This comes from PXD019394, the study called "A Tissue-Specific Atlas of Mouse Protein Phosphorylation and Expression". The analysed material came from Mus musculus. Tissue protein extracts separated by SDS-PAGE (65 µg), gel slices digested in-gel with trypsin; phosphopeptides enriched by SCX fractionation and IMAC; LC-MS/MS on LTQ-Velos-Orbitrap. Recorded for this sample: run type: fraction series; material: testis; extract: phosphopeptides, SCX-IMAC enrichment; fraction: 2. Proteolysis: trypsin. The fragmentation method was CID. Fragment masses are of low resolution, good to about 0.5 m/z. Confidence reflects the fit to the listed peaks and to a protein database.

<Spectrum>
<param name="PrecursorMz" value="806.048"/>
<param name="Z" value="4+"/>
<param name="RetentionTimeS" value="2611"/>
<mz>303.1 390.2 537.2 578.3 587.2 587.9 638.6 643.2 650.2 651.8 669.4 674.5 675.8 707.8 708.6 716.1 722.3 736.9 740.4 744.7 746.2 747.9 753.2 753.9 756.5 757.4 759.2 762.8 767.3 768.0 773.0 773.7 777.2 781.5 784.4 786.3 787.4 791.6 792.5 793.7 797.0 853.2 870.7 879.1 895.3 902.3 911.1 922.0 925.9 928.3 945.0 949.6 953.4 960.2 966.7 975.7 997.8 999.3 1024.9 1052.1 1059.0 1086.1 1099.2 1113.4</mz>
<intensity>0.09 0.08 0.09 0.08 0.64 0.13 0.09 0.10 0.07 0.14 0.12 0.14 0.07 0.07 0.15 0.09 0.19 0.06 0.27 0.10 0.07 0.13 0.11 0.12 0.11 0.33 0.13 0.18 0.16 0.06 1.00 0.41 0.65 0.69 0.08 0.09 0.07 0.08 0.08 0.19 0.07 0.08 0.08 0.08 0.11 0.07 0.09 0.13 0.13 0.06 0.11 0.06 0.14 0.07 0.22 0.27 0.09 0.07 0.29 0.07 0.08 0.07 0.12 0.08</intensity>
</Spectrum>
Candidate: NYAGEEEEEGS[+79.9663]GS[+79.9663]SEGFEPPAADGQFSGAR
Confidence: 30%
Alternative assignments: NYAGEEEEEGS[+79.9663]GSS[+79.9663]EGFEPPAADGQFSGAR - 25%; NYAGEEEEEGSGS[+79.9663]S[+79.9663]EGFEPPAADGQFSGAR - 20%; NY[+79.9663]AGEEEEEGS[+79.9663]GSSEGFEPPAADGQFSGAR - 5%
Peak identities, assuming the first:
303.1,y3+
390.2,y4+
537.2,y5+
587.2,y12++
651.8,y13++
722.3,y7+
753.9,y15++
781.5,prec-H3PO4++++
960.2,b17++
975.7,b18-H3PO4++
1086.1,y21++